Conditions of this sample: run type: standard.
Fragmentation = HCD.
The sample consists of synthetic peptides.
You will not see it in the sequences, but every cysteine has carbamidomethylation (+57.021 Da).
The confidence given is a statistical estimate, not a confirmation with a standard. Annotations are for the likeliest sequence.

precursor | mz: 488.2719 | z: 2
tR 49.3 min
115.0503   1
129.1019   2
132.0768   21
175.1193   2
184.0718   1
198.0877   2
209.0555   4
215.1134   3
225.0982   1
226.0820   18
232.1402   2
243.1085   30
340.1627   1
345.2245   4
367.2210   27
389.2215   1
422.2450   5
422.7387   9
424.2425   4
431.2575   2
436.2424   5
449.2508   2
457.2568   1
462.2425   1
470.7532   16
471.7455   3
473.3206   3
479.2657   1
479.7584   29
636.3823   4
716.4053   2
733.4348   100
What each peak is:
* 175.1193 = y1
* 232.1402 = y2
* 345.2245 = y3
* 473.3206 = y4
* 636.3823 = y5
* 733.4348 = y6
* 367.2210 = y6++
* 243.1085 = b2
* 340.1627 = b3
* 716.4053 = y6-NH3
* 422.7387 = y7-NH3++
* 225.0982 = b2-H2O
* 226.0820 = b2-NH3
* 215.1134 = a2
* 479.2657 = prec-H2O++
* 479.7584 = prec-NH3++
* 389.2215 = internal PYK
Call: NQPYKLGR [firm, 99%]
Share of listed intensity explained: 77%; Bonds covered: 6 of 7; Measured neutral mass: 974.529 Da; Order not shown by the fragments: N1-Q2